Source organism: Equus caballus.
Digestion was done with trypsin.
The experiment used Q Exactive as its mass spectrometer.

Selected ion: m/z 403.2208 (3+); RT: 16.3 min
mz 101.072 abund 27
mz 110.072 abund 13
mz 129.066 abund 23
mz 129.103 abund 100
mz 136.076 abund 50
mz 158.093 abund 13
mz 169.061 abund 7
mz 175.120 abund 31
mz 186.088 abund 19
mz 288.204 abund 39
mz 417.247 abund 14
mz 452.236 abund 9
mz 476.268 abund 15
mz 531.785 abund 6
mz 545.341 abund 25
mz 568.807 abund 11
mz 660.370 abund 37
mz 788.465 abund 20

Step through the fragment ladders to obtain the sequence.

The precursor has m/z 403.2208 and charge 3+, which gives a neutral mass of 1206.641 Da.

y series, reading in from the C-terminus, initial value water plus a proton (19.018):
y1 175.120: +156.102 = R
y2 288.204: +113.084 = L/I
y3 417.247: +129.043 = E
y4 545.341: +128.094 = K
y5 660.370: +115.029 = D
y6 788.465: +128.095 = K
Intact peptide (MH+) less the final y ion: 419.18 = a stretch that the mass alone does not identify

From these steps alone: [419.18 Da]KDKELR. Any L could be I.

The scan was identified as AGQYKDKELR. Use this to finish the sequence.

- AGQY: calculated 419.180, observed 419.18
The whole peptide comes to 1206.636 Da, against 1206.641 measured.

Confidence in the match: confident, 98%
Explained peaks: 101.072: a2 | 129.066: b2 | 136.076: Y immonium | 158.093: y1-NH3 | 175.120: y1 | 186.088: int. GQ | 288.204: y2 | 417.247: y3 | 476.268: y7++ | 531.785: y8-NH3++ | 545.341: y4 | 568.807: y9++ | 660.370: y5 | 788.465: y6